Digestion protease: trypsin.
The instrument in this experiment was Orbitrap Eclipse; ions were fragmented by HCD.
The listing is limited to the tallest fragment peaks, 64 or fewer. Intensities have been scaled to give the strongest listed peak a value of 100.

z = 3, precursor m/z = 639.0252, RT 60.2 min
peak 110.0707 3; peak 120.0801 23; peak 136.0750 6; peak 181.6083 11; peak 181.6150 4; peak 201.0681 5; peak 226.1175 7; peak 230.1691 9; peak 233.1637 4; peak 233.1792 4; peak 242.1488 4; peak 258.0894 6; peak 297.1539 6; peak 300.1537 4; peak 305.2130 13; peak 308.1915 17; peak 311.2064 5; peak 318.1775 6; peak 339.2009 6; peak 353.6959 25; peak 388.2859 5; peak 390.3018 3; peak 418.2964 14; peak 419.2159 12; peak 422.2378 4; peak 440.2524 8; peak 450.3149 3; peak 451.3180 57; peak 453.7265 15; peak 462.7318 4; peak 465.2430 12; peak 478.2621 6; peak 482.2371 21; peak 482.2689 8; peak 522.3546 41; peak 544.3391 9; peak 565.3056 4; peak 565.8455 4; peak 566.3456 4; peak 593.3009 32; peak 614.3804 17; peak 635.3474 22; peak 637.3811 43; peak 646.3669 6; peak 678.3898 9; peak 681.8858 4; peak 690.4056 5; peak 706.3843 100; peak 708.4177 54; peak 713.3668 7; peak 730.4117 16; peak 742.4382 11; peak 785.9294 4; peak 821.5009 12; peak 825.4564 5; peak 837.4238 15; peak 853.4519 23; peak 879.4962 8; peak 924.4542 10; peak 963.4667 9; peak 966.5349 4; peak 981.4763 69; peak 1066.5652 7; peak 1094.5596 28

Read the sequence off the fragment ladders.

The precursor at m/z 639.0252 with charge 3+ has a neutral mass of 1914.054 Da.

y ladder as read from the C-terminus, with water plus a proton (19.018) as the base:
y1 451.3180: +432.3002 = K(+304.21)
y2 522.3546: +71.0366 = A
y3 637.3811: +115.0265 = D
y4 708.4177: +71.0366 = A
y5 821.5009: +113.0832 = L/I
From: last y ion; to: whole peptide (MH+); difference: 1093.56 = an unresolved gap

We read the b series from the N-terminus, starting from a proton (1.007):
b1 418.2964: +417.2891 = L/I with the terminal +304.21
b3 635.3474: +217.0510 = perhaps C(+57.02) + G (order unknown)
b4 706.3843: +71.0369 = A
b5 837.4238: +131.0395 = M
b6 924.4542: +87.0304 = S
b7 981.4763: +57.0221 = G
b8 1094.5596: +113.0833 = L/I

Combined: [+304.2071]-L[217.0510 Da]AMSGLLADAK[+304.2071]. These steps give only the mass of each gap. L is written for L/I.

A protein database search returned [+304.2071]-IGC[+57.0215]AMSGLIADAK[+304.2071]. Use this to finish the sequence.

- GC[+57.0215]: calculated 217.052, observed 217.0510
The whole peptide comes to 1914.056 Da, against 1914.054 measured.

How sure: 99%
What each peak is: [(706.38, "b(4)"), (981.48, "b(7)"), (451.32, "y(1)"), (708.42, "y(4)"), (637.38, "y(3)"), (522.35, "y(2)"), (1094.56, "b(8)"), (635.35, "b(3)"), (837.42, "b(5)"), (418.30, "b(1)"), (305.21, "whole tag"), (821.50, "y(5)"), (924.45, "b(6)"), (678.39, "a(4)"), (963.47, "b(7)-H2O"), (1066.57, "a(8)"), (690.41, "y(4)-H2O"), (300.15, "internal IAD"), (390.30, "a(1)")]